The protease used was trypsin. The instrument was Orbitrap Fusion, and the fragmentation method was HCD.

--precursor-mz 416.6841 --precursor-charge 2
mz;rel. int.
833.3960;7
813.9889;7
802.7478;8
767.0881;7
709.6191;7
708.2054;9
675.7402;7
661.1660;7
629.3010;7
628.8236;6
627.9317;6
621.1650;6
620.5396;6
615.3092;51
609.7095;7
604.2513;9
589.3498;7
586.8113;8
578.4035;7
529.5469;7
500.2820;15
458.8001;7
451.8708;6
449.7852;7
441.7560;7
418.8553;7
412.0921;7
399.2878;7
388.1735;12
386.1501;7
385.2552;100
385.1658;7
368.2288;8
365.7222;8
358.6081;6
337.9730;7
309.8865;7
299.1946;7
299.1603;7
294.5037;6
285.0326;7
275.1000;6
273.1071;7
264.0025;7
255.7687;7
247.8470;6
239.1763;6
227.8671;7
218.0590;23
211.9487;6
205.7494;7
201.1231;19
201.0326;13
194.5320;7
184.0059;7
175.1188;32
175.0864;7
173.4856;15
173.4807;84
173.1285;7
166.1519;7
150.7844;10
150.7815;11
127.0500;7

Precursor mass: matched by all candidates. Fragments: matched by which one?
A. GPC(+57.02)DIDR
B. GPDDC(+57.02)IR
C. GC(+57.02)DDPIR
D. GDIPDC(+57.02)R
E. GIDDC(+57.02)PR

C. b and y ions matched: 2 for A, 2 for B, 6 for C, 2 for D and 2 for E.

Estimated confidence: 0.99
Interpreted peaks: {"y1": 175.1188, "b2": 218.0590, "y3-17": 368.2288, "y3": 385.2552, "y6(2+)": 388.1735, "y4": 500.2820, "y5": 615.3092}